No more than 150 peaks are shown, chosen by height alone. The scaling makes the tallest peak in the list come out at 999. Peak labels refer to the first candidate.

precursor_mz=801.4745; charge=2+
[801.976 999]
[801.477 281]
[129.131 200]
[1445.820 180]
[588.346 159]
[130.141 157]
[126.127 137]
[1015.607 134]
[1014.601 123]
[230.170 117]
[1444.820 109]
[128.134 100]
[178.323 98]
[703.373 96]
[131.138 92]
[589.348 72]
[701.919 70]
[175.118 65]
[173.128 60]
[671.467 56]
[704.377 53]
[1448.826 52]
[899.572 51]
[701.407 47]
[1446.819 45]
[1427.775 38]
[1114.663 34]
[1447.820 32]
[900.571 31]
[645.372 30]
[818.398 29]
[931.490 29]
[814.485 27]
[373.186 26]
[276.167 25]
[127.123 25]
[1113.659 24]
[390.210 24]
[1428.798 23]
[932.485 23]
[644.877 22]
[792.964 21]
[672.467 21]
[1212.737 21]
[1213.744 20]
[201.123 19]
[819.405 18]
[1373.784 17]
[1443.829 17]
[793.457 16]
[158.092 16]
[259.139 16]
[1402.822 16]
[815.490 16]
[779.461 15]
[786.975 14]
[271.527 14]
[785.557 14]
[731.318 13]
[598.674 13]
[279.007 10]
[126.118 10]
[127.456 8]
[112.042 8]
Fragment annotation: 175.118: y1 +R; 276.167: y2 +T; 390.210: y3 +N; 588.346: y5 +VV; 703.373: y6 +D; 818.398: y7 +D; 931.490: y8 +I; 644.877: y9^2 +K(tmt); 701.407: y10^2 +L; 201.123: b2 +SI; 671.467: b4 +LK(tmt); 899.572: b6 +ID; 1014.601: b7 +D; 1113.659: b8 +V; 1212.737: b9 +V; 158.092: y1-NH3; 259.139: y2-NH3; 373.186: y3-NH3; 173.128: a2; 792.964: precursor-NH3^2; 801.477: precursor^2; 230.170: tag ion; 126.118: reporter ion; 126.127: reporter ion; 127.123: reporter ion; 128.134: reporter ion; 129.131: reporter ion; 130.141: reporter ion; 131.138: reporter ion; 589.348: y5 iso1; 672.467: b4 iso1; 704.377: y6 iso1; 819.405: y7 iso1; 900.571: b6 iso1; 1015.607: b7 iso1; 1213.744: b9 iso1
Peptide: SILK(tmt)IDDVVNTR 0.99
Modified residues: a TMT 6/10/11-plex tag on K4
Chemical formula: C67[13C]4H125N18[15N]O22
Precursor error: -0.4 ppm
Protein match: T-complex protein 1 subunit delta (CCT4, P50991)
Taxon: Homo sapiens
Residues the ladder does not order: S1-I2

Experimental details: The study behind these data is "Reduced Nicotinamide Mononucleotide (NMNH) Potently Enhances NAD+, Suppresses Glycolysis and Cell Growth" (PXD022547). The origin of the sample is Homo sapiens. Sample details: material: cultured cells. Proteins were digested with trypsin. Fragmentation by HCD; spectra measured on Orbitrap Fusion Lumos.